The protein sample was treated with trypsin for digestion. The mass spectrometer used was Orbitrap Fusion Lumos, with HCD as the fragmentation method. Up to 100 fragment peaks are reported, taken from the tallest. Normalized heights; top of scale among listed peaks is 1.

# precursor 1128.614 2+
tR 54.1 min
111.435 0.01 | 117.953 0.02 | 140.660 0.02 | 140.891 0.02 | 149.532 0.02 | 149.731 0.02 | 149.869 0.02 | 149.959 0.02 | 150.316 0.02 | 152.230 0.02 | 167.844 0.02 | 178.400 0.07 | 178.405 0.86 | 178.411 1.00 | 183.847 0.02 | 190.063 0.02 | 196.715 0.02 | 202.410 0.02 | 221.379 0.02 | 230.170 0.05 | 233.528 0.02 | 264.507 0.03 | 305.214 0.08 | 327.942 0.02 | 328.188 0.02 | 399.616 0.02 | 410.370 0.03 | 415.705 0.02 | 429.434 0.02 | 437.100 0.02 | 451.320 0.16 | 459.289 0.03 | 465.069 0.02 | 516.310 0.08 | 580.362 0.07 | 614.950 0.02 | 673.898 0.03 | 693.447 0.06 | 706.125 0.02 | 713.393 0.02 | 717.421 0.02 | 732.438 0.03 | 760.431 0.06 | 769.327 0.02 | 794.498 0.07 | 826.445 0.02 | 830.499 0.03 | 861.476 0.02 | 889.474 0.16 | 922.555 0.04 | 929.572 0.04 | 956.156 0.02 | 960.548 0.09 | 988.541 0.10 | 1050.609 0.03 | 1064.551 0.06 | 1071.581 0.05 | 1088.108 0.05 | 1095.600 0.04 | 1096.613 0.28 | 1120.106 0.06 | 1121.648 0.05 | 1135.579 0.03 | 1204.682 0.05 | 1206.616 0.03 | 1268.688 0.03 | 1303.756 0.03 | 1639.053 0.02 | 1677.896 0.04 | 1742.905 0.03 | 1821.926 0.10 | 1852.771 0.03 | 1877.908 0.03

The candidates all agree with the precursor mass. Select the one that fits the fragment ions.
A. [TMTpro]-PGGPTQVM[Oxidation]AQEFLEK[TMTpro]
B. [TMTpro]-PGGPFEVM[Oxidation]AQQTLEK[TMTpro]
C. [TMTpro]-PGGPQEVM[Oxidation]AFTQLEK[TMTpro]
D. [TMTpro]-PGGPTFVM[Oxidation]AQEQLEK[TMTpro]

Option B. Counting the matched b and y ions gives 5 for A, 15 for B, 6 for C and 7 for D.

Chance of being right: 99%
Annotation: 451.32 = y1, 580.36 = y2, 693.45 = y3, 794.50 = y4, 922.56 = y5, 1050.61 = y6, 1121.65 = y7, 1268.69 = y8, 459.29 = b2, 516.31 = b3, 760.43 = b5, 889.47 = b6, 988.54 = b7, 1135.58 = b8, 1206.62 = b9, 1204.68 = y8-CH4SO, 1303.76 = y9-CH4SO, 1071.58 = b8-CH4SO, 732.44 = a5, 861.48 = a6, 960.55 = a7, 1096.61 = p-CH4SO++, 1120.11 = p-NH3++, 305.21 = cleaved tag